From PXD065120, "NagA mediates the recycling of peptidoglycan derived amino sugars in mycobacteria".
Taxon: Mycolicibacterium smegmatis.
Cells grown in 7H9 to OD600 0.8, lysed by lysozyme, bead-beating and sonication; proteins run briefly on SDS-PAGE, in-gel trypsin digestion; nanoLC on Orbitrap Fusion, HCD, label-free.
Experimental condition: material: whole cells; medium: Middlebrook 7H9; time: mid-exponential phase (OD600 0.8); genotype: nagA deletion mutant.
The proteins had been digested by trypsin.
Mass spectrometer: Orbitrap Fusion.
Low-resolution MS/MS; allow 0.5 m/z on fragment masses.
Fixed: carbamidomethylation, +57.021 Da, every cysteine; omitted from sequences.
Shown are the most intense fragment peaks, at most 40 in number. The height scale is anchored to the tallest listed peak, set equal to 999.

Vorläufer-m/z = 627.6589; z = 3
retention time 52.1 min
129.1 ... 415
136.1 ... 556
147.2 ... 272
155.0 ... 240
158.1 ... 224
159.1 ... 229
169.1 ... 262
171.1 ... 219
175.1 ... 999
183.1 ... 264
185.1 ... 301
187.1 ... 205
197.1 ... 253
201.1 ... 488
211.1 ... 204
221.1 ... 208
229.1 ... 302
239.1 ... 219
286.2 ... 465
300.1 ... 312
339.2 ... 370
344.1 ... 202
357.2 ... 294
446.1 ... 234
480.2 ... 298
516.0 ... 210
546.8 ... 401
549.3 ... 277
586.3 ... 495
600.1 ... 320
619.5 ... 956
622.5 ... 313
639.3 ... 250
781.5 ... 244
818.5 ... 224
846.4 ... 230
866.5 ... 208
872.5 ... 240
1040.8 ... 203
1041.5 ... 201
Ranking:
#1 THVAFVGVGTMAAPMVHR	fairly high, 90%
Modified residues: none
Elemental formula: C83H133N25O21S2
Monoisotopic mass: 1879.9549 Da
Mass error: -0.0 ppm
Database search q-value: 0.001
Protein match: 6-phosphogluconate dehydrogenase NAD-binding (3-hydroxyisobutyrate dehydrogenase) (MSMEI_4024, I7G4F3)
Protein's organism: Mycolicibacterium smegmatis
Order taken from the database: T1-H2, V3-M11, P14-H17
Labelled peaks:
- y1, 175.1
- b12(2+), 586.3
- y5, 639.3
- y7, 781.5
- y1-NH3, 158.1
- b2, 239.1
- b2-H2O, 221.1
- a2, 211.1